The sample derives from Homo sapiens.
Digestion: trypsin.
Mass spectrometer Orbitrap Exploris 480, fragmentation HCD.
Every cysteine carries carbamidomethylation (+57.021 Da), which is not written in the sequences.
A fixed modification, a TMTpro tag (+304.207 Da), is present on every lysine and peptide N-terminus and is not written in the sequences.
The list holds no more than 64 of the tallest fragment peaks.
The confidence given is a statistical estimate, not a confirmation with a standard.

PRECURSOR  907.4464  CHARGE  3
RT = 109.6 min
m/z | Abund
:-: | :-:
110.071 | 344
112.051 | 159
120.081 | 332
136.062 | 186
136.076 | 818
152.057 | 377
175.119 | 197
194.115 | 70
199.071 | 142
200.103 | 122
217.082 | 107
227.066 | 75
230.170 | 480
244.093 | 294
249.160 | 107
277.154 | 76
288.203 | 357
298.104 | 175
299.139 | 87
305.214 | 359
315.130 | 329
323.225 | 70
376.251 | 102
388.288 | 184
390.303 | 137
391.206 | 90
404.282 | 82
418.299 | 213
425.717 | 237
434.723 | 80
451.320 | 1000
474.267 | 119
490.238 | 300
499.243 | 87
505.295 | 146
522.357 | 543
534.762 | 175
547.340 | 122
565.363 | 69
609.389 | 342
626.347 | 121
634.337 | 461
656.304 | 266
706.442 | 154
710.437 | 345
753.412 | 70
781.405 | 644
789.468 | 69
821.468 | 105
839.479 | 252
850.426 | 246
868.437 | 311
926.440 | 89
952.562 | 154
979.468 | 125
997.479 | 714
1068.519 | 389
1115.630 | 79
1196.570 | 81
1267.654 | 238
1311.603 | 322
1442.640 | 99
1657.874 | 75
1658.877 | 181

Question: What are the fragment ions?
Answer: 451.32 = y1, 522.36 = y2, 609.39 = y3, 710.44 = y4, 839.48 = y5, 952.56 = y6, 1115.63 = y7, 376.25 = b1, 505.30 = b2, 634.34 = b3, 781.41 = b4, 868.44 = b5, 997.48 = b6, 1068.52 = b7, 1196.57 = b8, 1311.60 = b9, 1442.64 = b10, 821.47 = y5-H2O, 850.43 = b5-H2O, 979.47 = b6-H2O, 753.41 = a4, 199.07 = SE-H2O internal, 200.10 = AQ internal, 217.08 = SE internal, 244.09 = QD internal, 249.16 = YL-CO internal, 277.15 = YL internal, 315.13 = AQD internal, 120.08 = immonium F, 136.08 = immonium Y, 305.21 = intact tag

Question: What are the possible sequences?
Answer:
* AEEFSEAQDMYYLETSAK - 0.99